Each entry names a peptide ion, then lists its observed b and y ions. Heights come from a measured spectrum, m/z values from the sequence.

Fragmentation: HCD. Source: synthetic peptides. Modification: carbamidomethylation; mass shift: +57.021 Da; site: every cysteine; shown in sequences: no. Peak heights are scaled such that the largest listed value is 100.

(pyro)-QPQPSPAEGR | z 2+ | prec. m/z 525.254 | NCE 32
175.119  10 "y1"
209.092  22 "b2"
232.140  22 "y2"
265.140  16 "y5²⁺"
308.656  5 "y6²⁺"
337.151  78 "b3"
357.182  20 "y7²⁺"
361.183  8 "y3"
432.220  7 "y4"
521.235  3 "b5"
529.273  71 "y5"
616.305  21 "y6"
713.358  100 "y7"
841.416  5 "y8"

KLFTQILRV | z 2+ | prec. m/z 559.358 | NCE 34
242.186  10 "b2"
274.187  5 "y2"
387.271  6 "y3"
389.255  6 "b3"
500.355  9 "y4"
500.819  6 "b8²⁺"
628.414  15 "y5"
729.462  37 "y6"
731.445  2 "b6"
844.529  1 "b7"
876.530  100 "y7"
989.614  48 "y8"

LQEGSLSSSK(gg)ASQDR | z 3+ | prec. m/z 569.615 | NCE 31
175.119  42 "y1"
242.150  63 "b2"
290.146  12 "y2"
371.193  10 "b3"
409.709  21 "y6²⁺"
418.204  15 "y3"
453.225  16 "y7²⁺"
496.741  18 "y8²⁺"
505.237  78 "y4"
540.257  35 "y9²⁺"
576.274  100 "y5"
668.826  29 "y12²⁺"
733.348  87 "y13²⁺"
797.377  50 "y14²⁺"
818.411  34 "y6"
905.444  42 "y7"
992.476  46 "y8"
1079.508  58 "y9"

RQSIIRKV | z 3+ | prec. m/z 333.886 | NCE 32
118.086  5 "y1"
186.603  2 "b3²⁺"
246.181  13 "y2"
258.187  2 "y4²⁺"
285.167  55 "b2"
372.199  85 "b3"
377.738  13 "b6²⁺"
402.282  33 "y3"
441.785  10 "b7²⁺"
485.283  16 "b4"
515.366  100 "y4"
598.367  7 "b5"
628.450  10 "y5"
715.482  5 "y6"

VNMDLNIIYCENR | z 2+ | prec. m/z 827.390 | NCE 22
175.119  3 "y1"
214.119  31 "b2"
289.162  8 "y2"
345.159  8 "b3"
418.204  9 "y3"
460.186  13 "b4"
573.270  15 "b5"
578.235  34 "y4"
687.313  14 "b6"
720.834  16 "y11²⁺"
741.298  85 "y5"
777.856  7 "y12²⁺"
800.397  35 "b7"
854.383  100 "y6"
913.481  17 "b8"
967.467  33 "y7"
1076.544  8 "b9"
1081.510  52 "y8"
1194.594  16 "y9"
1236.575  1 "b10"
1309.620  24 "y10"
1440.661  20 "y11"

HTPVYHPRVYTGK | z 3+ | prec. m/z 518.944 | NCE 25
147.113  2 "y1"
204.134  2 "y2"
239.114  37 "b2"
368.182  1 "b6²⁺"
410.737  3 "y7²⁺"
560.799  3 "y9²⁺"
658.859  100 "y11²⁺"
704.860  4 "b12²⁺"
709.383  18 "y12²⁺"
820.468  6 "y7"
957.526  1 "y8"
1120.590  1 "y9"

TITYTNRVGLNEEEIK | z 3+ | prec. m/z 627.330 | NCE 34
147.113  50 "y1"
215.139  54 "b2"
260.197  48 "y2"
316.187  8 "b3"
389.239  9 "y3"
518.282  9 "y4"
593.825  1 "y10²⁺"
647.325  3 "y5"
650.846  6 "y11²⁺"
701.370  29 "y12²⁺"
761.368  7 "y6"
782.902  25 "y13²⁺"
833.426  100 "y14²⁺"
874.452  2 "y7"
889.968  1 "y15²⁺"
931.473  8 "y8"
1030.542  3 "y9"
1401.733  3 "y12"
1491.744  5 "b13"

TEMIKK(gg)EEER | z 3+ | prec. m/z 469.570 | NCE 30
175.119  5 "y1"
231.098  30 "b2"
304.162  10 "y2"
362.138  3 "b3"
402.696  2 "y5²⁺"
433.204  6 "y3"
466.743  37 "y6²⁺"
523.285  32 "y7²⁺"
562.247  13 "y4"
588.806  100 "y8²⁺"
653.327  22 "y9²⁺"
804.385  20 "y5"
932.480  17 "y6"
1045.564  2 "y7"

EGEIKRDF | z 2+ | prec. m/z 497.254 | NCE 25
166.086  11 "y1"
187.071  11 "b2"
281.113  8 "y2"
316.114  23 "b3"
339.700  19 "y5²⁺"
357.201  8 "b6²⁺"
404.222  12 "y6²⁺"
414.714  97 "b7²⁺"
432.732  100 "y7²⁺"
437.214  24 "y3"
565.309  54 "y4"
678.393  45 "y5"
807.436  11 "y6"
828.421  10 "b7"
864.457  8 "y7"

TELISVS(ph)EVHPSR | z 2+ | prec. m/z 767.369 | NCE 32
175.119  12 "y1"
231.098  100 "b2"
344.182  84 "b3"
359.204  66 "y3"
457.266  8 "b4"
496.263  28 "y4"
595.331  11 "y5"
724.374  9 "y6"
891.372  11 "y7"
1077.472  24 "y9"
1190.557  4 "y10"

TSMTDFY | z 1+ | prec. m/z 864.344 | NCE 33
182.081  22 "y1"
189.087  88 "b2"
320.127  51 "b3"
329.150  100 "y2"
421.175  35 "b4"
444.177  4 "y3"
536.202  43 "b5"
545.224  7 "y4"
683.271  10 "b6"